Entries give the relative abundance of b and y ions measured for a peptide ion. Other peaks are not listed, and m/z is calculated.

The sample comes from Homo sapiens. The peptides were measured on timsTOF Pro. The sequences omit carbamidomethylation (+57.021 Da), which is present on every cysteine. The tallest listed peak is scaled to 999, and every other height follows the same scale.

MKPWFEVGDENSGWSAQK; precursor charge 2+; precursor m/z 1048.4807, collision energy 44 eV
543.275 <801> [b4] 676.341 <622> [y6] 763.373 <631> [y7] 819.386 <999> [b6] 918.454 <726> [b7] 1121.486 <801> [y10] 1178.507 <509> [y11] 1219.545 <519> [b10] 1277.576 <377> [y12]

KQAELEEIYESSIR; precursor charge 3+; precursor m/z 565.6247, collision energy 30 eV
328.198 <506> [b3] 375.235 <386> [y3] 457.241 <386> [b4] 462.267 <535> [y4] 570.325 <352> [b5] 591.310 <535> [y5] 684.338 <112> [y11²⁺] 699.367 <361> [b6] 754.373 <813> [y6] 828.410 <999> [b7]
867.457 <253> [y7] 941.494 <390> [b8] 996.500 <431> [y8]

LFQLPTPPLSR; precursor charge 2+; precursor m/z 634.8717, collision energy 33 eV
389.218 <319> [b3] 472.288 <169> [y4] 502.302 <201> [b4] 569.341 <154> [y5] 670.388 <15> [y6] 767.441 <999> [y7] 880.525 <292> [y8] 1008.584 <93> [y9] 1155.652 <113> [y10]

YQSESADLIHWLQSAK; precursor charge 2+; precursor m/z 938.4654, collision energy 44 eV
546.325 <531> [y5] 732.404 <999> [y6] 869.463 <768> [y7] 894.384 <251> [b8] 982.547 <391> [y8] 1210.658 <671> [y10] 1368.727 <370> [y12]

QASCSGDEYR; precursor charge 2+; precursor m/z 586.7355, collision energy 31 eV
338.182 <829> [y2] 467.225 <999> [y3] 582.252 <582> [y4] 639.273 <617> [y5] 726.305 <411> [y6] 886.336 <476> [y7] 973.368 <447> [y8] 1044.405 <347> [y9]

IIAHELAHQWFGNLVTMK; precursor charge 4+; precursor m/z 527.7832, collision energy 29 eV
278.153 <675> [y2] 379.201 <812> [y3] 435.271 <340> [b4] 478.269 <999> [y4] 507.280 <692> [b9²⁺] 564.314 <533> [b5] 591.353 <593> [y5] 600.320 <461> [b10²⁺] 673.854 <549> [b11²⁺] 677.398 <461> [b6]
702.365 <582> [b12²⁺] 705.396 <280> [y6] 748.435 <571> [b7] 759.386 <785> [b13²⁺] 762.418 <209> [y7] 885.494 <412> [b8] 1095.566 <450> [y9]

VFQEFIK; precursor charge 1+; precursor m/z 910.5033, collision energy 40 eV
375.203 <596> [b3] 504.245 <727> [b4] 536.308 <491> [y4] 651.314 <999> [b5] 664.366 <798> [y5] 764.398 <438> [b6]